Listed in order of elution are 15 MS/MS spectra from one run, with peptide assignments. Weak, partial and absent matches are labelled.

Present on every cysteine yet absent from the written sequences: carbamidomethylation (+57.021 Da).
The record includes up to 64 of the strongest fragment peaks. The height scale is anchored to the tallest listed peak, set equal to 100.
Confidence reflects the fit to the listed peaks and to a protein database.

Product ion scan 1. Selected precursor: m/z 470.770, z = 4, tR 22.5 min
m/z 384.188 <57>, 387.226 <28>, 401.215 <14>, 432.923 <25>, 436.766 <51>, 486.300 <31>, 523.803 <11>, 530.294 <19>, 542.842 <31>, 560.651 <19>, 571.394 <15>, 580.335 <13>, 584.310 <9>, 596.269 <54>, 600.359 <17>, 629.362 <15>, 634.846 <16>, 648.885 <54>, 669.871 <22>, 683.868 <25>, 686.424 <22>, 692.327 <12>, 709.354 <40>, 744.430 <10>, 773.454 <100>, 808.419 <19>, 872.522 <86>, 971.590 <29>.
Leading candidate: SIIFPSKVVTLANSFEK, good
Peak assignments: 808.419: y(7), 560.651: y(15)^3, 773.454: b(7), 872.522: b(8), 436.766: b(8)^2, 971.590: b(9), 486.300: b(9)^2

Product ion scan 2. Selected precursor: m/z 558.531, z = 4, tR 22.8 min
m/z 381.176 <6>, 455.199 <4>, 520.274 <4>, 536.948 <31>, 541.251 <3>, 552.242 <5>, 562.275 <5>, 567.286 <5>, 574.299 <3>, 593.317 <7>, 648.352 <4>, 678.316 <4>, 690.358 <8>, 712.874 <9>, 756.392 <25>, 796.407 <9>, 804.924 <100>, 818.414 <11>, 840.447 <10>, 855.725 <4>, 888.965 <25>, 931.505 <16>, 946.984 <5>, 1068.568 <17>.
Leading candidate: NQPDPAPSENLHIQKWNSR, firm
Taxon: Arabidopsis thaliana
Peak assignments: 562.275: y(4), 690.358: y(5), 818.414: y(6), 931.505: y(7), 1068.568: y(8), 648.352: y(10)^2, 712.874: y(11)^2, 756.392: y(12)^2, 804.924: y(13)^2, 536.948: y(13)^3, 840.447: y(14)^2, 888.965: y(15)^2, 552.242: b(5), 796.407: y(13)-NH3^2, 381.176: int PDPA

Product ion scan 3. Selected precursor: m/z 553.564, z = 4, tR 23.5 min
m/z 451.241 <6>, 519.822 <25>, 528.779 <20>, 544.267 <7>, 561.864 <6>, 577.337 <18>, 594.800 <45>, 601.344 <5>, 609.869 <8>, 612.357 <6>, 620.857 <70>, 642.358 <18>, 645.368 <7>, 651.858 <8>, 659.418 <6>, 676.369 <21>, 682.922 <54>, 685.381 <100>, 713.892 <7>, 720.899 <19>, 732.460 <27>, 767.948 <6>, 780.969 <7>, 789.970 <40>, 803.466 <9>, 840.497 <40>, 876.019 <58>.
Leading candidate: FQGQATDVEIARKEIKHIK, good
Taxon: Arabidopsis thaliana
Peak assignments: 561.864: y(9)^2, 682.922: y(11)^2, 732.460: y(12)^2, 789.970: y(13)^2, 840.497: y(14)^2, 876.019: y(15)^2, 780.969: y(13)-H2O^2

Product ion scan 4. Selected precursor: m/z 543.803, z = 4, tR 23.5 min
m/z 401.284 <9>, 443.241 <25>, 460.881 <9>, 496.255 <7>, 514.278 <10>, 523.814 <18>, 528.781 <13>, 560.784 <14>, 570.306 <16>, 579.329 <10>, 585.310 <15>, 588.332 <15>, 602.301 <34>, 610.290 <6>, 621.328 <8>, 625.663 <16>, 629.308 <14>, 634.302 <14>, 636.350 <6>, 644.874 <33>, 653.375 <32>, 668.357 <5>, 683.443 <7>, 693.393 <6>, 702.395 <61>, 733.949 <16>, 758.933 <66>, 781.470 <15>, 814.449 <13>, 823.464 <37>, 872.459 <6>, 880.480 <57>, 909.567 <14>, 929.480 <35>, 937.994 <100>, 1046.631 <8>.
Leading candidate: VVVDNELDLEHKKHDLLR, firm
Peak assignments: 401.284: y(3), 653.375: y(5), 781.470: y(6), 909.567: y(7), 1046.631: y(8), 523.814: y(8)^2, 588.332: y(9)^2, 644.874: y(10)^2, 702.395: y(11)^2, 758.933: y(12)^2, 823.464: y(13)^2, 880.480: y(14)^2, 937.994: y(15)^2, 625.663: y(15)^3, 636.350: y(5)-NH3, 579.329: y(9)-H2O^2, 693.393: y(11)-H2O^2, 814.449: y(13)-H2O^2, 929.480: y(15)-NH3^2

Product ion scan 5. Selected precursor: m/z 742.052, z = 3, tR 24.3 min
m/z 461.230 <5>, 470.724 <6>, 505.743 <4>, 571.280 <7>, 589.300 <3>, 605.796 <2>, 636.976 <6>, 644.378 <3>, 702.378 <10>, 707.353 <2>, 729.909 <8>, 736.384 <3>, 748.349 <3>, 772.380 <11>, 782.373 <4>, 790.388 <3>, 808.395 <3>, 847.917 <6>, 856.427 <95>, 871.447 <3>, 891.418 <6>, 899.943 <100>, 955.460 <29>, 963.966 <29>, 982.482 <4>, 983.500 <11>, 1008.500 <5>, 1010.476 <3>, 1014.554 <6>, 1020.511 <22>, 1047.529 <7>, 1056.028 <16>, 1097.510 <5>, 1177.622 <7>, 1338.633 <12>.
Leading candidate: IALQSPAGAARGQADDIQNEAK, good
Peak assignments: 461.230: y(4), 589.300: y(5), 702.378: y(6), 772.380: y(15)^2, 856.427: y(17)^2, 899.943: y(18)^2, 963.966: y(19)^2, 1020.511: y(20)^2, 1056.028: y(21)^2, 571.280: y(5)-H2O, 847.917: y(17)-NH3^2, 891.418: y(18)-NH3^2, 955.460: y(19)-NH3^2, 1047.529: y(21)-NH3^2, 736.384: parent-NH3^3

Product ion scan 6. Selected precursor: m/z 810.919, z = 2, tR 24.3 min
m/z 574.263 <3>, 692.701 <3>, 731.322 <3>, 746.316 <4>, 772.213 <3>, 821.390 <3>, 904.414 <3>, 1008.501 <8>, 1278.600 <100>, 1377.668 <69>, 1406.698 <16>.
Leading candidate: TLESQETRAFDVPK, tentative
Peak assignments: 1406.698: y(12), 1278.600: b(11), 1377.668: b(12)

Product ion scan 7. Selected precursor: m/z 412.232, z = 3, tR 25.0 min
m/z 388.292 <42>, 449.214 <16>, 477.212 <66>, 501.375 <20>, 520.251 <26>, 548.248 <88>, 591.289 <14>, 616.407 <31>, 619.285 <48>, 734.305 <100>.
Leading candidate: IEQM[Oxidation]TDIIKK, fair
Peak assignments: 388.292: y(3), 501.375: y(4), 616.407: y(5), 619.285: b(5), 734.305: b(6)

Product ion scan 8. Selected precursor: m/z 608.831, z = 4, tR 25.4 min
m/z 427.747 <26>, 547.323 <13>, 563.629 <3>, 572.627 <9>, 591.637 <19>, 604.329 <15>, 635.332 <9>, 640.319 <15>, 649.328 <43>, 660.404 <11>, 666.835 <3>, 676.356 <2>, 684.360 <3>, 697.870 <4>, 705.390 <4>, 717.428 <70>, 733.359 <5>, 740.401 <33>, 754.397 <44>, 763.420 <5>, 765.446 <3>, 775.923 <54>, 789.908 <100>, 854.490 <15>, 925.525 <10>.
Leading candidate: NRLERLPCGGGSPLAHGLTTAVR, good
Peak assignments: 547.323: y(5), 660.404: y(6), 717.428: y(7), 854.490: y(8), 427.747: y(8)^2, 925.525: y(9), 649.328: b(12)^2, 754.397: b(14)^2, 789.908: b(15)^2, 572.627: b(16)^3, 591.637: b(17)^3, 765.446: b(6)-NH3, 640.319: b(12)-H2O^2, 604.329: parent-H2O^4

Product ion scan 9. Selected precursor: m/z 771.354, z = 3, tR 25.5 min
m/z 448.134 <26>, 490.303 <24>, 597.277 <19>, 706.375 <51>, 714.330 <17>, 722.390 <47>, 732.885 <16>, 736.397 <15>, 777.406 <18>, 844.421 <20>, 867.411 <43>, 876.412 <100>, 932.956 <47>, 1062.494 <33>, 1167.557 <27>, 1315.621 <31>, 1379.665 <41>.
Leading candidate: [Acetyl]-M[Oxidation]EEITDGVNNM[Oxidation]NLATDSQKK, good
Peak assignments: 490.303: y(4), 706.375: y(6), 777.406: y(7), 1379.665: y(12), 876.412: y(16)^2, 932.956: y(17)^2, 448.134: b(3), 867.411: y(16)-H2O^2

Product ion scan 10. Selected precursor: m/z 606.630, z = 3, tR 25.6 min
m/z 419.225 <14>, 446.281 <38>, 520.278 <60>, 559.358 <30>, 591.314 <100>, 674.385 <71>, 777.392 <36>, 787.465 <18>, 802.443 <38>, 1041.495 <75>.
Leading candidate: VAVKYYSDDWATNASK, good
Taxon: Arabidopsis thaliana
Peak assignments: 419.225: y(4), 520.278: y(5), 591.314: y(6), 777.392: y(7), 1041.495: b(9)

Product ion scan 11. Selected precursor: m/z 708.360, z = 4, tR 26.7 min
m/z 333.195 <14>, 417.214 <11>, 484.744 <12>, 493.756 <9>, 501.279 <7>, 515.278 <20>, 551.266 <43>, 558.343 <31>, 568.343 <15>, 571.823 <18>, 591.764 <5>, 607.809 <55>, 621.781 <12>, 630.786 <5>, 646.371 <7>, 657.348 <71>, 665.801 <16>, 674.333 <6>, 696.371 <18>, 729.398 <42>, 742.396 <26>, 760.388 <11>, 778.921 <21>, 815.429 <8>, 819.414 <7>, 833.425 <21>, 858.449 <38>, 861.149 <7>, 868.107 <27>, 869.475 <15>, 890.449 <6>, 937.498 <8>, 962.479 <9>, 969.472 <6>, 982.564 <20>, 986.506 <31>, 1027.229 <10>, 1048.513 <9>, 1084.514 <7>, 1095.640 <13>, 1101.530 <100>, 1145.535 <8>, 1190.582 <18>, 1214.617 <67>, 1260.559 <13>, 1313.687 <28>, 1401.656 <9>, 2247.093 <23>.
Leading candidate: NNGTIIRYDDNAAVVIDQEGNPKGTR, good
Taxon: Arabidopsis thaliana
Peak assignments: 558.343: y(5), 729.398: y(7), 858.449: y(8), 986.506: y(9), 493.756: y(9)^2, 1101.530: y(10), 551.266: y(10)^2, 1214.617: y(11), 607.809: y(11)^2, 1313.687: y(12), 657.348: y(12)^2, 742.396: y(14)^2, 815.429: y(22)^3, 868.107: y(24)^3, 833.425: b(23)^3, 969.472: y(9)-NH3, 484.744: y(9)-H2O^2, 1084.514: y(10)-NH3, 1145.535: b(10)-NH3, 665.801: b(12)-NH3^2, 1401.656: b(13)-NH3

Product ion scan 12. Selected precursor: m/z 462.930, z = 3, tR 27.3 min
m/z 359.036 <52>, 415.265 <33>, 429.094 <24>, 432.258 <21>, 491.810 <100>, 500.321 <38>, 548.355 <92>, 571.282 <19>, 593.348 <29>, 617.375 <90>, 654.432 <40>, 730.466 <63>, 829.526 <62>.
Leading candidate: SNDAGIVLGKLSGR, good
Peak assignments: 432.258: y(4), 617.375: y(6), 730.466: y(7), 829.526: y(8), 415.265: y(8)^2, 500.321: y(10)^2, 593.348: y(12)^2, 491.810: y(10)-NH3^2

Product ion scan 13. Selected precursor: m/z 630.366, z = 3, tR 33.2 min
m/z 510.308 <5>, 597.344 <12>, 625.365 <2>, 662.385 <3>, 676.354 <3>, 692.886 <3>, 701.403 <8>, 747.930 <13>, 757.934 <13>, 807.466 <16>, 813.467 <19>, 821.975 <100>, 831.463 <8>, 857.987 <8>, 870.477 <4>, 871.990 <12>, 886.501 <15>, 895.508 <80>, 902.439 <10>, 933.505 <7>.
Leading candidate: VFGAIPRELRQLNFTK, good
Taxon: Arabidopsis thaliana
Peak assignments: 510.308: y(8)^2, 701.403: y(11)^2, 821.975: y(14)^2, 895.508: y(15)^2, 597.344: y(15)^3, 870.477: b(8), 747.930: b(13)^2, 871.990: b(15)^2, 692.886: y(11)-NH3^2, 813.467: y(14)-NH3^2, 886.501: y(15)-H2O^2, 625.365: b(11)-H2O^2

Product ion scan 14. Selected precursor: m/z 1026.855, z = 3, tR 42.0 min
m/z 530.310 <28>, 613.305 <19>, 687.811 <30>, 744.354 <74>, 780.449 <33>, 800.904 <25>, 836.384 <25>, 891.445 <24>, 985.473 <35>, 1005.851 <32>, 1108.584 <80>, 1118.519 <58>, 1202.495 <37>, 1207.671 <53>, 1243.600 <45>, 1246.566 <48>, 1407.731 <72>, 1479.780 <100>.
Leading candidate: [Acetyl]-M[Oxidation]ESNRGQGSIQQLLAAEVEAQHIVNAAR, good
Peak assignments: 530.310: y(5), 780.449: y(7), 1108.584: y(10), 1207.671: y(11), 1407.731: y(13), 1118.519: b(10), 1246.566: b(11), 687.811: b(12)^2, 744.354: b(13)^2, 800.904: b(14)^2

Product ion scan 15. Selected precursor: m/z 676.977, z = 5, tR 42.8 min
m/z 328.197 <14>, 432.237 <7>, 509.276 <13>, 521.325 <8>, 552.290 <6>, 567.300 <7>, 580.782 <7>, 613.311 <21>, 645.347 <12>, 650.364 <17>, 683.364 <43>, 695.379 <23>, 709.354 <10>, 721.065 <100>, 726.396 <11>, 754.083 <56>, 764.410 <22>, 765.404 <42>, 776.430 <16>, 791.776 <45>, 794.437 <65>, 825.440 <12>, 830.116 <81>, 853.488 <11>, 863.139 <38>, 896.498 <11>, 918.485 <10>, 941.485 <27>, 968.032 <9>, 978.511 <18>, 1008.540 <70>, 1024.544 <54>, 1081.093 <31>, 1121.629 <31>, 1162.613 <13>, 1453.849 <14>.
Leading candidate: VPTPNVSVVDLVINVEKKGLTAEDVNEAFRK, good
Peak assignments: 521.325: y(4), 650.364: y(5), 764.410: y(6), 432.237: y(7)^2, 978.511: y(8), 645.347: y(17)^3, 1024.544: y(18)^2, 683.364: y(18)^3, 1081.093: y(19)^2, 721.065: y(19)^3, 754.083: y(20)^3, 791.776: y(21)^3, 830.116: y(22)^3, 863.139: y(23)^3, 509.276: b(5), 695.379: b(7), 794.437: b(8), 1008.540: b(10), 1121.629: b(11), 580.782: y(10)-H2O^2, 776.430: b(8)-H2O

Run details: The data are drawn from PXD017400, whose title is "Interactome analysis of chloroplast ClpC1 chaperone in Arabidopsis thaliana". The sample was obtained from Arabidopsis thaliana. Conditions of this sample: material: rosette leaf, StrepTactin affinity eluate. For digestion, trypsin was used. Instrument used: Q Exactive.